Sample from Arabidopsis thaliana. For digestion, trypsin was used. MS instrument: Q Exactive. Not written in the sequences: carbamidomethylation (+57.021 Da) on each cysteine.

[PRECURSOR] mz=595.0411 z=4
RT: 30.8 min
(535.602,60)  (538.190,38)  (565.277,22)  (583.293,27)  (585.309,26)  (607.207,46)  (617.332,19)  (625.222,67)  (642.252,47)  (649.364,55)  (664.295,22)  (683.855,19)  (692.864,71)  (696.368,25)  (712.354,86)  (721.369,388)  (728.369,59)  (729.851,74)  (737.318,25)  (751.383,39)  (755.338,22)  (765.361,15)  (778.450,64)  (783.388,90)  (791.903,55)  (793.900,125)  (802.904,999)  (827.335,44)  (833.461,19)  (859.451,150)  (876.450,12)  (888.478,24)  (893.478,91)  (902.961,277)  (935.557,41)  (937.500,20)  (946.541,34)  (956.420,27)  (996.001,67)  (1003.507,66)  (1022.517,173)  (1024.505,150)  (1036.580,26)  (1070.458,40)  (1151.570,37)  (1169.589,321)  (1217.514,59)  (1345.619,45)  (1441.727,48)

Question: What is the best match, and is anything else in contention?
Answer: {"GNGTGGESIYGSKFEDENFKLK": 0.99}

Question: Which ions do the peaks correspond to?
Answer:
m/z 535.602: y13+++
m/z 642.252: b8-H2O
m/z 683.855: y11-H2O++
m/z 692.864: y11++
m/z 721.369: y12++
m/z 755.338: b9-H2O
m/z 778.450: y6
m/z 793.900: y13-H2O++
m/z 802.904: y13++
m/z 859.451: y14++
m/z 876.450: y7-NH3
m/z 893.478: y7
m/z 902.961: y15++
m/z 996.001: y17++
m/z 1022.517: y8
m/z 1024.505: y18++
m/z 1151.570: y9-H2O
m/z 1169.589: y9
m/z 1441.727: y12